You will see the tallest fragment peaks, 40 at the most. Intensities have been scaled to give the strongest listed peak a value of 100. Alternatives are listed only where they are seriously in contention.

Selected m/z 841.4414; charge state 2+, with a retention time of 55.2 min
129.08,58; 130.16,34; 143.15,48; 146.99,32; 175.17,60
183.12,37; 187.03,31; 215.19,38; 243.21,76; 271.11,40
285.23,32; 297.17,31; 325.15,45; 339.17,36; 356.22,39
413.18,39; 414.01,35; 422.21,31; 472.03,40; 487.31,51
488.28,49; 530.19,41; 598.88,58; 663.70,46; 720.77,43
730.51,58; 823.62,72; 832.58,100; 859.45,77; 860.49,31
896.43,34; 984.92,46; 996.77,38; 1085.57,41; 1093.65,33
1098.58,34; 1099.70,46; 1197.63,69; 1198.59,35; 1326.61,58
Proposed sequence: ELLESNHEVTLLER, probability 0.99
Modifications: none
Mass error: -0.0 ppm
Cleavages seen: 8 of 13
Protein: Trk system potassium uptake protein TrkA (MSMEG_2769, A0QW13)
Measured neutral mass: 1680.868 Da
Fragment assignments: 175.17: y1, 530.19: y4, 730.51: y6, 859.45: y7, 996.77: y8, 1197.63: y10, 1326.61: y11, 243.21: b2, 356.22: b3, 823.62: b7, 215.19: a2, 832.58: precursor-H2O++, 860.49: y7 M+1, 1198.59: y10 M+1

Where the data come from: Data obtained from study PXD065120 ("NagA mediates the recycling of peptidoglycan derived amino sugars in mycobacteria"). The sample derives from Mycolicibacterium smegmatis. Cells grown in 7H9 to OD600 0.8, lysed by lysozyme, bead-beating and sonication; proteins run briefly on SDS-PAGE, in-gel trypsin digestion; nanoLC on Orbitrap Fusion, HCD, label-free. Recorded for this sample: material: whole cells; medium: Middlebrook 7H9; time: mid-exponential phase (OD600 0.8); genotype: nagA deletion mutant. Proteins were proteolysed with trypsin. The instrument was Orbitrap Fusion. Fragment masses are of low resolution, good to about 0.5 m/z.